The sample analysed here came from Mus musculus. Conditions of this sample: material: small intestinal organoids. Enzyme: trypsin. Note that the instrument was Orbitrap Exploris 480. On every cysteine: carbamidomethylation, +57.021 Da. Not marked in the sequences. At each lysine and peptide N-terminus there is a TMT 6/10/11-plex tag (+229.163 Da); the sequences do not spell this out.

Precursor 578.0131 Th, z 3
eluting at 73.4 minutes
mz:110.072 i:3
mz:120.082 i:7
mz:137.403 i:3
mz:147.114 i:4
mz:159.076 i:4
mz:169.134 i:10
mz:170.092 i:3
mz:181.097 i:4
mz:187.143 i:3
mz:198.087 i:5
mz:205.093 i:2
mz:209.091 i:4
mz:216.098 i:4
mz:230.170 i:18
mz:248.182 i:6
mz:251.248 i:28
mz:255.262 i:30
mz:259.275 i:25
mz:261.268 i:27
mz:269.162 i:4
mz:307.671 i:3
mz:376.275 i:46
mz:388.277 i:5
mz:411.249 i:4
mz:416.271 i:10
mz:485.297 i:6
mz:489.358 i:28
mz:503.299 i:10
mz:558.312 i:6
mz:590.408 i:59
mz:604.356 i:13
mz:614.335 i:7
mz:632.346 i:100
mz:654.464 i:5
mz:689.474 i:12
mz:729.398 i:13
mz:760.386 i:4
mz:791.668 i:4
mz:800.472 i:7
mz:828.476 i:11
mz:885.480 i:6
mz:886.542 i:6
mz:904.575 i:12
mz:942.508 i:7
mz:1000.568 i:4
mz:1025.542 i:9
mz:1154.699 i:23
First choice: SVSEPVGGTVTIK [99%]
Mods: only the fixed ones
Theoretical neutral mass: 1731.0184 Da
Precursor mass error: -0.5 ppm
Share of listed intensity explained: 62%
Cleavages seen: 11 of 12
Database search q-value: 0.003
Order not fixed by the main ion series: S1-V2
Explained peaks: 376.275: y1 +K, 489.358: y2 +I, 590.408: y3 +T, 689.474: y4 +V, 904.575: y7 +GGT, 416.271: b2 +SV, 503.299: b3 +S, 632.346: b4 +E, 729.398: b5 +P, 828.476: b6 +V, 885.480: b7 +G, 942.508: b8 +G, 485.297: b3-H2O, 614.335: b4-H2O, 1025.542: b9-H2O, 388.277: a2, 800.472: a6, 159.076: internal-GT, 198.087: internal-GGT-H2O, 216.098: internal-GGT, 230.170: cleaved tag